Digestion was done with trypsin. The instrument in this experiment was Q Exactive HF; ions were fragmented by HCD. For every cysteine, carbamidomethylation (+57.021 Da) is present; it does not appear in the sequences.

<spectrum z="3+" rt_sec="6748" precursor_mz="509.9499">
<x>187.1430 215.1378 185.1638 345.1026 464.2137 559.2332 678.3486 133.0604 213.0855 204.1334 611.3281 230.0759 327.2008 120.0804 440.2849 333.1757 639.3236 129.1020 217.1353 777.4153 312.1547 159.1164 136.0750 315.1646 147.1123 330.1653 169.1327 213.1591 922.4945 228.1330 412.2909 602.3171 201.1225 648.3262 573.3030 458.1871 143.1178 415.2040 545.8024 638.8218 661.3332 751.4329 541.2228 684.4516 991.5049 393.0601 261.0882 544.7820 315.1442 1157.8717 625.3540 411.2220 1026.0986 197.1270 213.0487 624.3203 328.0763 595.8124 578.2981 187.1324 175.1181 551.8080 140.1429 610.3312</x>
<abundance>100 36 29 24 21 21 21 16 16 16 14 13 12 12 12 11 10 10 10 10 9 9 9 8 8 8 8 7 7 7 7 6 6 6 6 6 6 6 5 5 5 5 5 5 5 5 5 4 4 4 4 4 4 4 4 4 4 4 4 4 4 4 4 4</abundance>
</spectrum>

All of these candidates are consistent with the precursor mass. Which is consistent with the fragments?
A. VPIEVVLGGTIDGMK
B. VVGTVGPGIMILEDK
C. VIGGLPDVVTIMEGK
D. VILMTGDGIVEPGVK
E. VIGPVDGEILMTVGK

The answer is C. Matched b and y ions stand at 2 for A, 1 for B, 12 for C, 2 for D and 3 for E.

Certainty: very strong, 99%
Annotation:
ion	m/z
y1	147.1123
y2	204.1334
y3	333.1757
y4	464.2137
y6	678.3486
y7	777.4153
y9	991.5049
y10^2+	544.7820
b2	213.1591
b4	327.2008
b5	440.2849
b8	751.4329
y1-18	129.1020
y3-18	315.1646
a2	185.1638
a5	412.2909
int(IGG)	228.1330
int(PDV)	312.1547
int(PDVV)	411.2220
int(PDVVTI)	625.3540